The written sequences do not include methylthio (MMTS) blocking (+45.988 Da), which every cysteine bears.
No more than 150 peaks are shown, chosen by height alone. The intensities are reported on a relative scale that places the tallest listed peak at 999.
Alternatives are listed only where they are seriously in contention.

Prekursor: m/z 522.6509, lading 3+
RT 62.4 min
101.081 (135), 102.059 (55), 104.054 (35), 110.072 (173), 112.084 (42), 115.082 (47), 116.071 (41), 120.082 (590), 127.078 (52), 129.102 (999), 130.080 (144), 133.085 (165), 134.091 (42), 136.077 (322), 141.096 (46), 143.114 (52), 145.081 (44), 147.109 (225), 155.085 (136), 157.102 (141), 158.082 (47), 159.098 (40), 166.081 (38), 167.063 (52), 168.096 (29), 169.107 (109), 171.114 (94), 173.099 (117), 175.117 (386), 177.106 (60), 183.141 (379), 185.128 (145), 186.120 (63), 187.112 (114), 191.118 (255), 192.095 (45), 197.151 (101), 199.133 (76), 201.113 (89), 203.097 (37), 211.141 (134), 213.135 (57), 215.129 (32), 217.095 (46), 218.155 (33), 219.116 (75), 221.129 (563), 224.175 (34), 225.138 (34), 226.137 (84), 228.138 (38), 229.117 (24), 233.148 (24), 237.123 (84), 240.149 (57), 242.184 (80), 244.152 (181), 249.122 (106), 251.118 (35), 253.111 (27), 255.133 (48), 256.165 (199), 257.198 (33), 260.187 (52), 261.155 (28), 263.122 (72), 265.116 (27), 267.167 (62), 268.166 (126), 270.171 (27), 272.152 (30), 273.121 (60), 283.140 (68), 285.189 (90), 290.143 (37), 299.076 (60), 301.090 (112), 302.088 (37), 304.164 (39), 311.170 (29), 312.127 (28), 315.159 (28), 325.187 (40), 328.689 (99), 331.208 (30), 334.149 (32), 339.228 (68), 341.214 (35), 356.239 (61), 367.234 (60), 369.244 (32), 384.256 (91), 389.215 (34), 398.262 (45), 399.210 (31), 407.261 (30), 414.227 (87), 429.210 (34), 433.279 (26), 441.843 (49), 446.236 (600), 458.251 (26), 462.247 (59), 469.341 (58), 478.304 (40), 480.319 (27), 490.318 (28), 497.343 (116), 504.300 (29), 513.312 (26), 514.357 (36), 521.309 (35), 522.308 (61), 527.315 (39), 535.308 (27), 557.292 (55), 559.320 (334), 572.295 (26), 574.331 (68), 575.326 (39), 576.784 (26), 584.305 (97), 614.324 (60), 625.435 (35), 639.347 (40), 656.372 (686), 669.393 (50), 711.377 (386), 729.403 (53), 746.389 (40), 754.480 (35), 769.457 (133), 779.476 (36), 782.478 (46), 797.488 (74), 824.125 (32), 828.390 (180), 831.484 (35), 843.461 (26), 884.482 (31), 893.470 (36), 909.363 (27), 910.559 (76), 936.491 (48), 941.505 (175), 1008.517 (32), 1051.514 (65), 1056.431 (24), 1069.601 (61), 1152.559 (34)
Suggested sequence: KGVVLKGDLPIGVDR
Conf.: confident, 99%
Modified residues: none | Elemental formula: C70H124N20O20 | Error: +0.5 ppm | Share of listed intensity explained: 27% | Backbone bonds with an ion: 13 of 14 | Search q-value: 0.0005 | Organism: Solanum tuberosum | Residues the ladder does not order: K1-G2
Marked peaks: 175.117 [y(1)], 290.143 [y(2)], 389.215 [y(3)], 446.236 [y(4)], 559.320 [y(5)], 656.372 [y(6)], 328.689 [y(6)^2], 769.457 [y(7)], 884.482 [y(8)], 941.505 [y(9)], 1069.601 [y(10)], 535.308 [y(10)^2], 186.120 [b(2)], 285.189 [b(3)], 384.256 [b(4)], 497.343 [b(5)], 625.435 [b(6)], 797.488 [b(8)], 910.559 [b(9)], 273.121 [y(2)-17], 429.210 [y(4)-17], 639.347 [y(6)-17], 462.247 [y(9)-18^2], 268.166 [b(3)-17], 367.234 [b(4)-17], 480.319 [b(5)-17], 779.476 [b(8)-18], 257.198 [a(3)], 256.165 [GVV internal]

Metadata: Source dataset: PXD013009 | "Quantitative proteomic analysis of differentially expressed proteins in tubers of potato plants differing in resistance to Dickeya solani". Sample organism: Solanum tuberosum. Experimental condition: material: tuber tissue. Proteolysis: trypsin. The spectra were recorded on Q Exactive.